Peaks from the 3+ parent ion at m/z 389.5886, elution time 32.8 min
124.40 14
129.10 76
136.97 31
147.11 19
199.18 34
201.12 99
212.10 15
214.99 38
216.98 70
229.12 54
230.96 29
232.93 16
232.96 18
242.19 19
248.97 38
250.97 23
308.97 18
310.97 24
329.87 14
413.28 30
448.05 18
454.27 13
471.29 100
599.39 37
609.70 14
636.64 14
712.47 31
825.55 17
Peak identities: 129.10 is y1-H2O+; 147.11 is y1+; 201.12 is a2+; 212.10 is internal-PN; 229.12 is b2+; 242.19 is y2-H2O+; 413.28 is y7++; 471.29 is y4+; 599.39 is y5+; 712.47 is y6+; 825.55 is y7+
Best match: IDILIKPNLK
Estimated confidence: 99%
Theoretical neutral mass: 1165.7434 Da | Matched intensity: 54% | Backbone bonds with an ion: 6 of 9 | Neutral mass: 1165.744 Da | Order taken from the database: I1-D2, P7-L9

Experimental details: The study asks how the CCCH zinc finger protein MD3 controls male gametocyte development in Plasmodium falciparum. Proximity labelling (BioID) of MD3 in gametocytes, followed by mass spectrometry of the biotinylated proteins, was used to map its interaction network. Sample conditions: organism: Plasmodium falciparum. The enzyme used for digestion was trypsin. Fragmentation | HCD.